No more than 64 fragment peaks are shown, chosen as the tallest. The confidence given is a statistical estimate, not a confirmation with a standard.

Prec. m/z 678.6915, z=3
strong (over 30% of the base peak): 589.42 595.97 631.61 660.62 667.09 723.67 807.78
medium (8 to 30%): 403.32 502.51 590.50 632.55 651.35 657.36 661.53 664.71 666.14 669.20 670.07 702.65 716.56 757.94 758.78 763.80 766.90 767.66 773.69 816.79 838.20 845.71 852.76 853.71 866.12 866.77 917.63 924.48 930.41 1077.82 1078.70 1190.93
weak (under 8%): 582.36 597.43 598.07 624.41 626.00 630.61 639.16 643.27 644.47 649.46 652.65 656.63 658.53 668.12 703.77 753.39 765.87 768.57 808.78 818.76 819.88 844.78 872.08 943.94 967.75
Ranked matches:
  FPSGLW(diox)EEVLAALSVVER - speculative, 35%
Measured neutral mass: 2033.053 Da
Labelled peaks: 403.32 is y3; 589.42 is y5; 702.65 is y6; 773.69 is y7; 844.78 is y8; 1077.82 is b9; 595.97 is b10²⁺; 631.61 is b11²⁺; 667.09 is b12²⁺; 723.67 is b13²⁺; 816.79 is b15²⁺; 866.12 is b16²⁺; 807.78 is b15-H2O²⁺; 502.51 is y4 or b5; 590.50 is y5 13C; 703.77 is y6 13C; 1078.70 is b9 13C

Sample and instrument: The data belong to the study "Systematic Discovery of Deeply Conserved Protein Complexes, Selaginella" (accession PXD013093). The sample material stems from Selaginella moellendorffii. Conditions of this sample: run type: fraction series; material: green tissue; extract: native protein extract, size exclusion chromatography; fraction: SEC fraction 23. Digestion of the proteins employed trypsin. The data come from Orbitrap Fusion Lumos. Fragment masses are of low resolution, good to about 0.5 m/z.